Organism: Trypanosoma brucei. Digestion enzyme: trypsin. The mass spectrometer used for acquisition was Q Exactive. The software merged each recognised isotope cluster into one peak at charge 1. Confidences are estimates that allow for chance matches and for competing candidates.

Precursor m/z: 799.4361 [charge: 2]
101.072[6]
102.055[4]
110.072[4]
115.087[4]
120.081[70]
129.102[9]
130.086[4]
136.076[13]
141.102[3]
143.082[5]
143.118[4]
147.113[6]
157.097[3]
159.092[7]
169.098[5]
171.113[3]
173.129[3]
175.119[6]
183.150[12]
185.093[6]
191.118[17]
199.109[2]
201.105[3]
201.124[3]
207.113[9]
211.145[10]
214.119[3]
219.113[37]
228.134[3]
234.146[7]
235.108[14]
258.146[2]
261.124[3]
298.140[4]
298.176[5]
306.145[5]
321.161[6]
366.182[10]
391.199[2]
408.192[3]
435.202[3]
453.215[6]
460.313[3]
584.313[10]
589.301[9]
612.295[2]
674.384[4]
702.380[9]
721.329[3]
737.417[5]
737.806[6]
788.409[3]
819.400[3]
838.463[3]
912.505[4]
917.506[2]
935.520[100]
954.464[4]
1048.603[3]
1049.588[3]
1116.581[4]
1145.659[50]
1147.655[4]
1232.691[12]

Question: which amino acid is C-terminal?
The residue is lysine (K).

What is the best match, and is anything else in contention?
FAFSPLPTGGYLISK
Assignment confidence: near certain, 99%

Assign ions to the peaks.
147.113 -> y1 +K | 234.146 -> y2 +S | 460.313 -> y4 +LI | 737.417 -> y7 +GGY | 838.463 -> y8 +T | 935.520 -> y9 +P | 1048.603 -> y10 +L | 1145.659 -> y11 +P | 1232.691 -> y12 +S | 219.113 -> b2 +FA | 366.182 -> b3 +F | 453.215 -> b4 +S | 129.102 -> y1-18 | 130.086 -> y1-17 | 917.506 -> y9-18 | 201.105 -> b2-18 | 435.202 -> b4-18 | 191.118 -> a2 | 157.097 -> internal-SP-28 | 171.113 -> internal-PT-28 | 173.129 -> internal-IS-28 | 183.150 -> internal-PL-28 | 185.093 -> internal-SP | 199.109 -> internal-PT | 201.124 -> internal-IS | 207.113 -> internal-FS-28 | 211.145 -> internal-PL | 235.108 -> internal-FS | 298.176 -> internal-SPL | 306.145 -> internal-AFS | 391.199 -> internal-GGYL | 589.301 -> internal-PTGGYL | 120.081 -> imm(F) | 136.076 -> imm(Y)

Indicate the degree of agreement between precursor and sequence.
The error is +1.5 ppm, given a calculated m/z of 799.4349.

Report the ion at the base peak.
The ion y9 gives the peak at m/z 935.520; it corresponds to the last 9 residues (PTGGYLISK), charge 1+.

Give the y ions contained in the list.
y1, y2, y4, y7, y8, y9, y10, y11 and y12.

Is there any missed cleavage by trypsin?
Zero.